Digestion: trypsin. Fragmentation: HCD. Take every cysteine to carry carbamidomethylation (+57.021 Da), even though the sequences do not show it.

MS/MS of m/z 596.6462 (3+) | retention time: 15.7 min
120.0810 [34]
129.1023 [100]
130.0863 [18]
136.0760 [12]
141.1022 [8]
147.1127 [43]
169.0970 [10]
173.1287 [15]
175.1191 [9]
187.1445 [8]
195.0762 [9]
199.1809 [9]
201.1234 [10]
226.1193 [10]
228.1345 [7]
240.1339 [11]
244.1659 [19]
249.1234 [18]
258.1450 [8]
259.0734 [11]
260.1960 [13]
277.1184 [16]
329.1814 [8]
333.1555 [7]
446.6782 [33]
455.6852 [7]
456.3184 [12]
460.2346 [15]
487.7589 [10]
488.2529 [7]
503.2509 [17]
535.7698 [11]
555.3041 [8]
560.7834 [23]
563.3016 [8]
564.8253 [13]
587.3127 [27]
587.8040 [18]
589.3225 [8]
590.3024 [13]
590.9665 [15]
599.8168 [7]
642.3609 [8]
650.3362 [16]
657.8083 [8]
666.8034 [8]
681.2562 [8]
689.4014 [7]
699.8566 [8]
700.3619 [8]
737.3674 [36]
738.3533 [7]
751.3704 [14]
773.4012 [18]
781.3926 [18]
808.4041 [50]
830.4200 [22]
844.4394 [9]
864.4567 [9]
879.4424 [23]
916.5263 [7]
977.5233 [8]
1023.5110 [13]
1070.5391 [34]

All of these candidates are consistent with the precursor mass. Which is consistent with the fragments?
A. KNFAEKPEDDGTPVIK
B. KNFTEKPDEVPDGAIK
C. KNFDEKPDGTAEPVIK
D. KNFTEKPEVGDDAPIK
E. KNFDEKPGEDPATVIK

A, i.e. KNFAEKPEDDGTPVIK. b and y ions with a match: 12 for A, 5 for B, 7 for C, 6 for D and 5 for E.

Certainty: almost certain
What each peak is:
120.08  immonium F
129.10  y1-H2O
130.09  y1-NH3
147.11  y1
226.12  b2-NH3
260.20  y2
329.18  int AEK
333.16  int NFA
456.32  y4
535.77  y10^2
590.30  b5
590.97  precursor-NH3^3
599.82  y11^2
657.81  b12-H2O^2
666.80  b12^2
699.86  y13^2
700.36  y13^2 iso1
773.40  y14^2
830.42  y15^2
844.44  y8
1070.54  y10